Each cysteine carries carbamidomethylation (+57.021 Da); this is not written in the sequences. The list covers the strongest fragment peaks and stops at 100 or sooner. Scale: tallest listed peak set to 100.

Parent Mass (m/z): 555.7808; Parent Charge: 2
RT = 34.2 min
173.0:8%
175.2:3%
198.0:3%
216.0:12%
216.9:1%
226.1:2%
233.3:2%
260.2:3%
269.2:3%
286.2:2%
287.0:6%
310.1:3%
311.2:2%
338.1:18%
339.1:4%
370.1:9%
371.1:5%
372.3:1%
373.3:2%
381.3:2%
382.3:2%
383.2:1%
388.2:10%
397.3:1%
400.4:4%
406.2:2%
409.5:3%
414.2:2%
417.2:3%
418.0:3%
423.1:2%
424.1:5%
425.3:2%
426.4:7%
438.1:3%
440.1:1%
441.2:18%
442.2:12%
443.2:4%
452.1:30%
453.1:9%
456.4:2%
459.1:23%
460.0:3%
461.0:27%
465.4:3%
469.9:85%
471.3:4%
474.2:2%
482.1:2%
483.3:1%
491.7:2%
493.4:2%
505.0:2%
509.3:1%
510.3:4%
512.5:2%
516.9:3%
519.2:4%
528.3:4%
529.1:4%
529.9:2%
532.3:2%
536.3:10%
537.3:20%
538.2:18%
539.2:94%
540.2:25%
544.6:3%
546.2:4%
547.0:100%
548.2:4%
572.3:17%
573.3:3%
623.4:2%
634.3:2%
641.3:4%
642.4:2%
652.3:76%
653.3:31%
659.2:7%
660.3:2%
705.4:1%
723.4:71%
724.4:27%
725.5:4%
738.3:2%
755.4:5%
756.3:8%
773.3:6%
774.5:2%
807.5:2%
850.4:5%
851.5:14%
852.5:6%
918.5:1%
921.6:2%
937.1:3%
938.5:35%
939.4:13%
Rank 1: TASQALSNYR 99%
Modified residues: none
Elemental formula: C46H75N15O17
Calculated monoisotopic mass: 1109.5465 Da
Source protein: Aminopeptidase (HNR31_001884, A0A7W0C037)
Position in protein: 123-132
Fragment matches:
b2: 173.0
y1: 175.2
b3: 260.2
y2: 338.1
b4-H2O: 370.1
b4: 388.2
b5-H2O: 441.2
y3: 452.1
y3 isotope: 453.1
b5: 459.1
b5 isotope: 460.0
y8++: 469.9
y4: 539.2
y4 isotope: 540.2
precursor-H2O++: 547.0
b6: 572.3
b6 isotope: 573.3
y5-H2O: 634.3
b7-H2O: 641.3
y5: 652.3
y5 isotope: 653.3
y6: 723.4
y6 isotope: 724.4
b8-H2O: 755.4
b8-NH3: 756.3
b8: 773.3
y7: 851.5
y7 isotope: 852.5
y8: 938.5
y8 isotope: 939.4

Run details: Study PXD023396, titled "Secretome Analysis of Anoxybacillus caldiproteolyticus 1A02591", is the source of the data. The material is from Thermaerobacillus caldiproteolyticus. Sample conditions: strain: 1A02591; material: culture supernatant (secretome); medium: casein medium (0.3% casein, 0.2% yeast extract, artificial seawater, pH 7.5); time: 12 h growth at 55°C; extract: TCA/acetone precipitated proteins, trypsin digest; genome: JAEILW000000000. Digest: trypsin. Instrument: LTQ Orbitrap Elite (fragmentation by CID). Fragments were measured at unit resolution, so match them within 0.5 m/z.